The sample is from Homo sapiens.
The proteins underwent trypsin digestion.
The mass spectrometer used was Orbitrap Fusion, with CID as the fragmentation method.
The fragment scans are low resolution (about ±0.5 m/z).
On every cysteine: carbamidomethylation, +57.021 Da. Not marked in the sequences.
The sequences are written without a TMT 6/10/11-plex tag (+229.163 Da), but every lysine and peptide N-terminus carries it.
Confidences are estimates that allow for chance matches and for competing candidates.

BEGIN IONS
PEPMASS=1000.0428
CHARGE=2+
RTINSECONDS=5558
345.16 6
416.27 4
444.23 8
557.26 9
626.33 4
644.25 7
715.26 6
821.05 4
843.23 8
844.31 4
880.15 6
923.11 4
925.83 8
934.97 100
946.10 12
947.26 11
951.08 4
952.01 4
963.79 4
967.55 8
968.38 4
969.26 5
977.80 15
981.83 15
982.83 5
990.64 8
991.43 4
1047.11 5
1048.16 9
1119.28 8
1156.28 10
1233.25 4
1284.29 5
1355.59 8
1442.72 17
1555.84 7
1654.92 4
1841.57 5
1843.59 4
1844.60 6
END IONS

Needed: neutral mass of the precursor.
With 1.00728 as the proton mass, (m/z − 1.00728) × 2 = 1998.071 Da.

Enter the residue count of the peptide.
It has 14 residues.

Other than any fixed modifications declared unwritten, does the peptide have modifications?
No, none.

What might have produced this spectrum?
DVISAQFENTTTSK (99%)

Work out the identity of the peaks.
ion	m/z
b1	345.16
a2	416.27
b2	444.23
b3	557.26
b4-18	626.33
b4	644.25
b5	715.26
b6	843.23
b6 isotope	844.31
y6	880.15
b8	1119.28
y8	1156.28
y10	1355.59
y11	1442.72
y12	1555.84
y13	1654.92